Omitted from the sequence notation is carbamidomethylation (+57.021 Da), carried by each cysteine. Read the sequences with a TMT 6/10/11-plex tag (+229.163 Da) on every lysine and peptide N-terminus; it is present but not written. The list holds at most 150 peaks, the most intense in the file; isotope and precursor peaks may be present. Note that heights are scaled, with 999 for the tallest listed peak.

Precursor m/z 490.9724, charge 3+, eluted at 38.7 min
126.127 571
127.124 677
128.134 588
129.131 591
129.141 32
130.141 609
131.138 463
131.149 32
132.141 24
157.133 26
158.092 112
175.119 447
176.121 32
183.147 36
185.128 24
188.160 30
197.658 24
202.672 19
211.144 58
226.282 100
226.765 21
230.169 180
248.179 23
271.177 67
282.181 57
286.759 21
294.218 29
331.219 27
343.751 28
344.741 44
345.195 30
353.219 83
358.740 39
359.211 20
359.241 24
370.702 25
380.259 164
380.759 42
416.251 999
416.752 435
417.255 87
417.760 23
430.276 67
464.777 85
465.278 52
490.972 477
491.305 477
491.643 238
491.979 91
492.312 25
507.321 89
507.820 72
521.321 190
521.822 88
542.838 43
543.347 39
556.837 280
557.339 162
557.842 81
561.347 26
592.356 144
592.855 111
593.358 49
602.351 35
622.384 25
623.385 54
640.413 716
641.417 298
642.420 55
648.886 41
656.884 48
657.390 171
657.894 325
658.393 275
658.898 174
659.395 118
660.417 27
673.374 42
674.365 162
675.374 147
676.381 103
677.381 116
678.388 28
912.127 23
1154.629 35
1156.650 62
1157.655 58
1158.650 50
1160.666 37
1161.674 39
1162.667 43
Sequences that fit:
- EKDPLAALR - confident, 99%
Elemental formula: C60[13C]8H117N15[15N]2O18
Theoretical neutral mass: 1469.8972 Da
Precursor mass error: -1.2 ppm
Intensity explained: 76%
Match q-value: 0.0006
Taxon: Homo sapiens
Precursor neutral mass: 1469.895 Da
Annotation:
175.119,y1
430.276,y4
640.413,y6
359.211,b1
358.740,b2 2+
416.251,b3 2+
464.777,b4 2+
521.321,b5 2+
556.837,b6 2+
592.356,b7 2+
158.092,y1-NH3
271.177,y2-NH3
623.385,y6-NH3
331.219,a1
490.972,precursor 3+
157.133,LA-CO internal
185.128,LA internal
211.144,PL internal
282.181,PLA internal
353.219,PLAA internal
230.169,whole tag
126.127,reporter ion
127.124,reporter ion
128.134,reporter ion
129.131,reporter ion
129.141,reporter ion
130.141,reporter ion
131.138,reporter ion
131.149,reporter ion
132.141,reporter ion isotope
176.121,y1 isotope
359.241,b2 2+ isotope
416.752,b3 2+ isotope
417.255,b3 2+ 2nd isotope
417.760,b3 2+ 3rd isotope
465.278,b4 2+ isotope
491.305,precursor 3+ isotope
491.643,precursor 3+ 2nd isotope
491.979,precursor 3+ 3rd isotope
521.822,b5 2+ isotope
557.339,b6 2+ isotope
557.842,b6 2+ 2nd isotope
592.855,b7 2+ isotope
593.358,b7 2+ 2nd isotope
641.417,y6 isotope
642.420,y6 2nd isotope

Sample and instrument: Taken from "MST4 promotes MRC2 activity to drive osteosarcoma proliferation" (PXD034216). The origin of the sample is Homo sapiens. Recorded for this sample: strain: SaOS-2; material: osteosarcoma cells; tmt mix: MST4 overexpression and empty vector control, three replicates each. Enzymatic digestion was performed using trypsin. The peptide ions were fragmented by HCD; the mass spectrometer was Orbitrap Fusion.